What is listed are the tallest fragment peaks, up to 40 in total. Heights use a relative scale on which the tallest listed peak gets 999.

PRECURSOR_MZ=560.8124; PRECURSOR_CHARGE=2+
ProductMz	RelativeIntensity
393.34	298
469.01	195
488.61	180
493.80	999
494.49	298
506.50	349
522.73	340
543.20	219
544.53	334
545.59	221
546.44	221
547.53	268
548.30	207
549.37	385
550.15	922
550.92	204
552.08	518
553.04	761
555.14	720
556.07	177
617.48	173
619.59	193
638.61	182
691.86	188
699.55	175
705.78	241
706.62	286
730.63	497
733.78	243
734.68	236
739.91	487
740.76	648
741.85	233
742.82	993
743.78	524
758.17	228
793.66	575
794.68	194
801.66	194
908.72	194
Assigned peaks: 469.01 -> y7^2; 555.14 -> b5; 552.08 -> prec-H2O^2; 556.07 -> b5+i
Proposed sequence: AILWALDYR
Est. probability: 85%
Mods: none; Molecular formula: C54H81N13O13; Precursor error: +2.3 ppm; Matched intensity: 11%; Bonds covered: 2 of 8; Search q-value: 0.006; Order not shown by the fragments: A1-I2, L3-A5, L6-R9

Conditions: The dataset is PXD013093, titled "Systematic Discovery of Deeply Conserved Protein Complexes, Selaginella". Biological source: Selaginella moellendorffii. Sample details: run type: fraction series; material: green tissue; extract: native protein extract, size exclusion chromatography; fraction: SEC fraction 26. The proteins had been digested by trypsin. Acquisition was done on Orbitrap Fusion Lumos. The fragment scans are low resolution (about ±0.5 m/z).